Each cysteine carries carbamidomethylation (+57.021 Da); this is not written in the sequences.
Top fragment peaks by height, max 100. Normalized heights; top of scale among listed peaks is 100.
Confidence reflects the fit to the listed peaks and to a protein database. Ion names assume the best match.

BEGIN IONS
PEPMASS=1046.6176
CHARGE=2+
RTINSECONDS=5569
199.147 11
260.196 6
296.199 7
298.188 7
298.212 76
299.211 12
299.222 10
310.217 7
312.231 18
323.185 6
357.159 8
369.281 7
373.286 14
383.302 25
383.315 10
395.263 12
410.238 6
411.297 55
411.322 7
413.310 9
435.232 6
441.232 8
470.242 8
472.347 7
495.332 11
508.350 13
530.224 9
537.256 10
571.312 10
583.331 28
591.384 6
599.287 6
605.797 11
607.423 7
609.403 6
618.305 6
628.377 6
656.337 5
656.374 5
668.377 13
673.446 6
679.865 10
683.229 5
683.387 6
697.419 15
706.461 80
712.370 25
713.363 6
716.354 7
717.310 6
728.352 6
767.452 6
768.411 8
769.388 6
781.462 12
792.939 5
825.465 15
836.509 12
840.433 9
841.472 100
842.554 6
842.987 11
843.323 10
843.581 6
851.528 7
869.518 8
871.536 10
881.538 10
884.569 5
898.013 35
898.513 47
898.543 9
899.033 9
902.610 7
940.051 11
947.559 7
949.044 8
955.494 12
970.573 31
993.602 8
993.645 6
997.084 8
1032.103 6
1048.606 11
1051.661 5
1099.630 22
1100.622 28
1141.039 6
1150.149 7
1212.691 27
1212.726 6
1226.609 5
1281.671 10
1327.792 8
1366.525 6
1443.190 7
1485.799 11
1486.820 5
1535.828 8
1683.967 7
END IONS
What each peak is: none made
Interpretation: unassigned
Measured neutral mass: 2091.221 Da

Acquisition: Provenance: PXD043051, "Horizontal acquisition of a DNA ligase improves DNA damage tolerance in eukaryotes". Organism of origin: Adineta vaga. Sample details: material: whole animal soluble protein extract. The digest was prepared with trypsin. Spectrometer: timsTOF Pro.